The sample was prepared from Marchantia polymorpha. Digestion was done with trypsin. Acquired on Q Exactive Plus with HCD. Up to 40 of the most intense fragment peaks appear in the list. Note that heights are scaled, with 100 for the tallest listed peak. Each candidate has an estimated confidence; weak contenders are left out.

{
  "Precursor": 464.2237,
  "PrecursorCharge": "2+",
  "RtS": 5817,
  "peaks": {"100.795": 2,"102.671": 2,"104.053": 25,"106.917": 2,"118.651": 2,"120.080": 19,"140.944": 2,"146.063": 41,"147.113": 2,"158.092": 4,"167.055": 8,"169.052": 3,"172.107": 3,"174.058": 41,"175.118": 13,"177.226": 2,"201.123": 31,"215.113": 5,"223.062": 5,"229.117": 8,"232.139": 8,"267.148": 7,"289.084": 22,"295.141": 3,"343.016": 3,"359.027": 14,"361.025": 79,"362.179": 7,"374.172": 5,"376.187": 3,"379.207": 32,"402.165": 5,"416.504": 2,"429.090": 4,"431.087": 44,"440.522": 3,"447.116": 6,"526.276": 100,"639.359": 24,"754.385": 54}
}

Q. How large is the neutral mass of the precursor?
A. Neutral mass = 2 × (m/z − 1.00728) = 926.433 Da.

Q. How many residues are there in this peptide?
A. Number of residues: 7.

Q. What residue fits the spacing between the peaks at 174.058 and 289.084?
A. Difference 115.026, in line with aspartate (D) (residue mass 115.027).

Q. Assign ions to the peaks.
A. 175.118 [y1]; 232.139 [y2]; 379.207 [y3]; 526.276 [y4]; 639.359 [y5]; 754.385 [y6]; 174.058 [b1]; 289.084 [b2]; 402.165 [b3]; 158.092 [y1-NH3]; 215.113 [y2-NH3]; 362.179 [y3-NH3]; 146.063 [a1]; 374.172 [a3]; 201.123 [internal DI-CO]; 229.117 [internal DI]; 267.148 [internal FF-CO]; 295.141 [internal FF]; 376.187 [internal DIF]; 104.053 [immonium M]; 120.080 [immonium F]

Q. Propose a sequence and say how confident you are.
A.
1. [Acetyl]-MDIFFGR: 99%

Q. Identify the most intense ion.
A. The signal at m/z 526.276 is annotated y4: the last 4 residues (FFGR), charge 1+.

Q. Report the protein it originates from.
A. SHSP domain-containing protein (AXG93_2912s1170, A0A176WFV3), residues 34 to 40; the same sequence is also encoded elsewhere (other genes: 2).

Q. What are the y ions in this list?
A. y1, y2, y3, y4, y5 and y6.

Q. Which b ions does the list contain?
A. b1, b2 and b3.